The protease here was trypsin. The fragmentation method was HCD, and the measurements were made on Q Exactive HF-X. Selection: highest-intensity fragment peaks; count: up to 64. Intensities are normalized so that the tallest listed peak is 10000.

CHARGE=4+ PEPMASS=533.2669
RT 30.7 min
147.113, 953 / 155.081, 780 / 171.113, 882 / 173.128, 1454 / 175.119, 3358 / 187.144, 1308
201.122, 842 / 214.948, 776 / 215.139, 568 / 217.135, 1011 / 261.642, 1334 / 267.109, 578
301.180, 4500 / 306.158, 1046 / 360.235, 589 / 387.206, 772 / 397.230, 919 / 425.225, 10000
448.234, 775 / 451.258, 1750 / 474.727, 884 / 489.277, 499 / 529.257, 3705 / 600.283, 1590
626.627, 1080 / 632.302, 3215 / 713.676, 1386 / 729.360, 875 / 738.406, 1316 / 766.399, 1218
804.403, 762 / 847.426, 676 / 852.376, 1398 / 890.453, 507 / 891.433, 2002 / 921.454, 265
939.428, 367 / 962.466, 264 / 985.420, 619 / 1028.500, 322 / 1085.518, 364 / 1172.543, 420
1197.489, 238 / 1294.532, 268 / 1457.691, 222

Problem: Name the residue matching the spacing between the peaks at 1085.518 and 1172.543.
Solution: That is a gap of 87.025, so it matches serine (S) (residue mass 87.032).

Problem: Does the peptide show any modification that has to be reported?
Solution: The answer is no.

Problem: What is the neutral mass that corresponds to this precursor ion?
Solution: First m/z − 1.00728, then × 4: 2129.038 Da.

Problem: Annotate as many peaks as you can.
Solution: b2 at 171.113 | y1 at 175.119 | y4 at 448.234 | y14^2 at 729.360 | y7 at 804.403 | y16^2 at 847.426 | y8 at 891.433 | y9 at 1028.500 | y10 at 1085.518 | y11 at 1172.543

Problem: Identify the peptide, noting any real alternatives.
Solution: VAEHHVATLSGHSQEVCGLR
Chance of being right: 99%
Alternative assignments: none in contention

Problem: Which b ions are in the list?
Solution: b2.

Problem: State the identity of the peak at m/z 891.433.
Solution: It is y8 at m/z 891.433: the last 8 residues (SQEVCGLR), charge 1+.

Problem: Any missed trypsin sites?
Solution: No site was missed.

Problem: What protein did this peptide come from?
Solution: Cell division cycle protein 20 homolog (Cdc20, Q9JJ66), residues 297 to 316.